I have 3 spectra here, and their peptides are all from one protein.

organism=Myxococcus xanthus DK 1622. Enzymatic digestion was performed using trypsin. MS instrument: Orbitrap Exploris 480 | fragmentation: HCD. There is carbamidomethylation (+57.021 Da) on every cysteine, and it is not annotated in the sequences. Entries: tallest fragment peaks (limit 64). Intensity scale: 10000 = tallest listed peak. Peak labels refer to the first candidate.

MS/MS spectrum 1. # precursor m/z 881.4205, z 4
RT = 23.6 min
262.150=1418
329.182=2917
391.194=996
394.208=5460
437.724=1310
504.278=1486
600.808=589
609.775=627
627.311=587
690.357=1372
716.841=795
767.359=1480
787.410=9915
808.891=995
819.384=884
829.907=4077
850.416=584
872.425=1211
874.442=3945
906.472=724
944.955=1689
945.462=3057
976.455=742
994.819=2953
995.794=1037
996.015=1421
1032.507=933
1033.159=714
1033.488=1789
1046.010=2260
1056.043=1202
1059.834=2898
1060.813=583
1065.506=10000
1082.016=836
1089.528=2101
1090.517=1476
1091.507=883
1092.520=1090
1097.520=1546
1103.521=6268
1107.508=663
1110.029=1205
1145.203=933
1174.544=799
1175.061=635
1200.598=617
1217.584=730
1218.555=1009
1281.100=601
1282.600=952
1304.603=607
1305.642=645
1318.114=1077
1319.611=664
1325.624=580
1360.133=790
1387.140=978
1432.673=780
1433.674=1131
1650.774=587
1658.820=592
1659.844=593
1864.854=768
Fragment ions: [(262.150, "y(2)"), (391.194, "y(3)"), (504.278, "y(4)"), (690.357, "y(5)"), (787.410, "y(6)"), (394.208, "y(6)^2"), (874.442, "y(7)"), (437.724, "y(7)^2"), (945.462, "y(8)"), (1032.507, "y(9)"), (1089.528, "y(10)"), (1217.584, "y(11)"), (1433.674, "y(13)"), (1658.820, "y(15)"), (829.907, "y(15)^2"), (944.955, "y(17)^2"), (1046.010, "y(19)^2"), (1110.029, "y(21)^2"), (1174.544, "y(22)^2"), (1282.600, "y(24)^2"), (1318.114, "y(25)^2"), (994.819, "y(28)^3"), (1033.159, "y(29)^3"), (1065.506, "y(30)^3"), (1103.521, "y(31)^3"), (329.182, "b(3)"), (1304.603, "b(12)"), (1432.673, "b(14)"), (716.841, "b(14)^2"), (767.359, "b(15)^2"), (1864.854, "b(18)"), (808.891, "b(16)-H2O^2"), (1281.100, "b(25)-NH3^2"), (1360.133, "b(27)-NH3^2"), (627.311, "PKDTQG internal"), (1033.488, "y(29)^3 isotope")]
Matches: {"TLNPDPLHASEEGATTTEPKDTQGSASPWLESR": "99%"}

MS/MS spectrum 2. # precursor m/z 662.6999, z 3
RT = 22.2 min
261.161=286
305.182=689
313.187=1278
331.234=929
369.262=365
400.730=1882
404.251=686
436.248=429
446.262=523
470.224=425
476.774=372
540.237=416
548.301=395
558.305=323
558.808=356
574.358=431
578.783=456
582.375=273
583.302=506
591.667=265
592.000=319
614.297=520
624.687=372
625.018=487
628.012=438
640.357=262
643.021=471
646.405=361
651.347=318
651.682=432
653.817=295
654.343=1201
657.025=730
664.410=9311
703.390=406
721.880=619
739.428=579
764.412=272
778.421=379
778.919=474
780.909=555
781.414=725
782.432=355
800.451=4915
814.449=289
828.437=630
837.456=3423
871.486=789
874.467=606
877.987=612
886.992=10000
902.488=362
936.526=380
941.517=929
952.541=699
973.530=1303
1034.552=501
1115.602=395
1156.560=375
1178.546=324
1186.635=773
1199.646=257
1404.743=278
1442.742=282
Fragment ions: [(331.234, "y(3)"), (446.262, "y(4)"), (574.358, "y(5)"), (800.451, "y(7)"), (400.730, "y(7)^2"), (871.486, "y(8)"), (436.248, "y(8)^2"), (1034.552, "y(9)"), (654.343, "y(11)^2"), (780.909, "y(13)^2"), (837.456, "y(14)^2"), (886.992, "y(15)^2"), (591.667, "y(15)^3"), (936.526, "y(16)^2"), (624.687, "y(16)^3"), (313.187, "b(3)"), (582.375, "b(5)"), (952.541, "b(8)"), (476.774, "b(8)^2"), (1115.602, "b(9)"), (558.305, "b(9)^2"), (1186.635, "b(10)"), (828.437, "b(14)^2"), (877.987, "y(15)-H2O^2"), (657.025, "prec-NH3^3"), (369.262, "VIR internal"), (470.224, "PEKD internal"), (558.808, "b(9)^2 isotope"), (592.000, "y(15)^3 isotope"), (625.018, "y(16)^3 isotope"), (781.414, "y(13)^2 isotope")]
Matches: {"NVVIRPLCYAPEKDIAK": "99%"}

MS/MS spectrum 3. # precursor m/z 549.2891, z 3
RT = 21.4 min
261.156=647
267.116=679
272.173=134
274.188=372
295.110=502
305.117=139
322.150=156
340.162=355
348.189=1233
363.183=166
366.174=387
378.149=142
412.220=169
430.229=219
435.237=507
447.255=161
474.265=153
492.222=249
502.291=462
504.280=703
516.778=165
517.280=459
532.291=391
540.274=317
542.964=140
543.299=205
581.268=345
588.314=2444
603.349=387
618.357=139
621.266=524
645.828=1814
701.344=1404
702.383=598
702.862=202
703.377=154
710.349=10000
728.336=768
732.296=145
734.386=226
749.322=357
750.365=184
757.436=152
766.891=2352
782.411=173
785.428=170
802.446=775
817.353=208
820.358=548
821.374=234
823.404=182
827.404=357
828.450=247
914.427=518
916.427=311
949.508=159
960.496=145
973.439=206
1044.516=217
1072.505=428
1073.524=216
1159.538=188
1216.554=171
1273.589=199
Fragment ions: [(261.156, "y(3)"), (348.189, "y(4)"), (447.255, "y(5)"), (504.280, "y(6)"), (603.349, "y(7)"), (734.386, "y(8)"), (502.291, "y(10)^2"), (588.314, "y(12)^2"), (645.828, "y(13)^2"), (710.349, "y(14)^2"), (766.891, "y(15)^2"), (430.229, "y(5)-NH3"), (701.344, "y(14)-H2O^2")]
Matches: {"LIEDGDRIMVGVSGGK": "99%"}
Probable second peptide in the scan: SHGVAEFVAQEEMGR [z=3] - y(3) 363.183, y(4) 492.222, b(6) 581.268, y(5) 621.266, b(7) 728.336, y(6) 749.322, y(7) 820.358, b(8) 827.404

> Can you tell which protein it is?
tRNA-cytidine(32) 2-sulfurtransferase (ttcA, Q1CZQ8).

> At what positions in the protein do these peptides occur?
LIEDGDRIMVGVSGGK (28-43), NVVIRPLCYAPEKDIAK (175-191), TLNPDPLHASEEGATTTEPKDTQGSASPWLESR (251-283).

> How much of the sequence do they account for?
They account for 66 of the protein's 284 residues (23%).